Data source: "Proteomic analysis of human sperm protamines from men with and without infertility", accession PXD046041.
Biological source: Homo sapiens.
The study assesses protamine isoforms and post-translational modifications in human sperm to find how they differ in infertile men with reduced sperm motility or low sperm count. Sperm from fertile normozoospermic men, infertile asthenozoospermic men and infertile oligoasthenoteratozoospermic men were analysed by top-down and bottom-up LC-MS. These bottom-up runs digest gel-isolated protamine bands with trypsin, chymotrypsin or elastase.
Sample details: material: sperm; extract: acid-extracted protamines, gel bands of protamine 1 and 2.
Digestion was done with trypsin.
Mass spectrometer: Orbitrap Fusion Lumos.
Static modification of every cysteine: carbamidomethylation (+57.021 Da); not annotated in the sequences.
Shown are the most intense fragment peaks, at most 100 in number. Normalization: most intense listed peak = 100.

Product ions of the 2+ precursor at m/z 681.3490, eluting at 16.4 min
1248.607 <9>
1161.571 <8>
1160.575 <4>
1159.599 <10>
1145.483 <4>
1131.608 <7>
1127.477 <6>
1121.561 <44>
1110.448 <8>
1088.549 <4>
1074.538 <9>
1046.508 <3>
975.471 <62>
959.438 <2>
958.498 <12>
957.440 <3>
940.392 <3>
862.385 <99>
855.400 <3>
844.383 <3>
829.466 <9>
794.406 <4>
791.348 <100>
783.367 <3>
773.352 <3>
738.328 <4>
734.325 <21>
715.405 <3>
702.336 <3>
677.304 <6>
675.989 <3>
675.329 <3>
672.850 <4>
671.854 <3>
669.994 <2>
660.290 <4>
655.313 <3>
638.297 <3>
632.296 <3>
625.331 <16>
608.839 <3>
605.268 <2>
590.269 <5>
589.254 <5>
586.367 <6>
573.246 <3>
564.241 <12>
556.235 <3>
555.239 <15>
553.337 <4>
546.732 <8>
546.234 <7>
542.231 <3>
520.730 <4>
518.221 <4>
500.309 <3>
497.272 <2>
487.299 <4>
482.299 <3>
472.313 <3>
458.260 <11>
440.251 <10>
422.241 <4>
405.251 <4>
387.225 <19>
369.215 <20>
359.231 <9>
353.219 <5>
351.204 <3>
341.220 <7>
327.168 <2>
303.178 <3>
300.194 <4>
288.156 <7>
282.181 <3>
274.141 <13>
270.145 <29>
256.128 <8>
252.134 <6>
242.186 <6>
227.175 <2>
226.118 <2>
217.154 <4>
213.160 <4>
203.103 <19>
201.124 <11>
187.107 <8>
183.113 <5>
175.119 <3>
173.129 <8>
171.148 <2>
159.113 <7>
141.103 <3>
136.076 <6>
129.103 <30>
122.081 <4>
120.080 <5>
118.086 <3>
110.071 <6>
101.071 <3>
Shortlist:
  ISSVLAGGSCRAPS (very strong, 99%)
Elemental formula: C55H96N18O20S
Share of listed intensity explained: 59%
Bonds covered: 11 of 13
Precursor neutral mass: 1360.683 Da
Order not fixed by the main ion series: C10-R11, P13-S14
Fragment ions:
159.113 internal SV-CO
173.129 a2
183.113 b2-H2O
187.107 internal SV
201.124 b2
203.103 y2
213.160 internal VL
256.128 y3-H2O
270.145 b3-H2O
274.141 y3
282.181 internal SVL-H2O
288.156 b3
300.194 internal SVL
341.220 internal VLAG
359.231 a4
369.215 b4-H2O
387.225 b4
472.313 a5
482.299 b5-H2O
500.309 b5
553.337 b6-H2O
573.246 y5-NH3
590.269 y5
677.304 y6
734.325 y7
791.348 y8
844.383 y9-H2O
862.385 y9
975.471 y10
1074.538 y11
1088.549 b11
1159.599 b12
1161.571 y12
1248.607 y13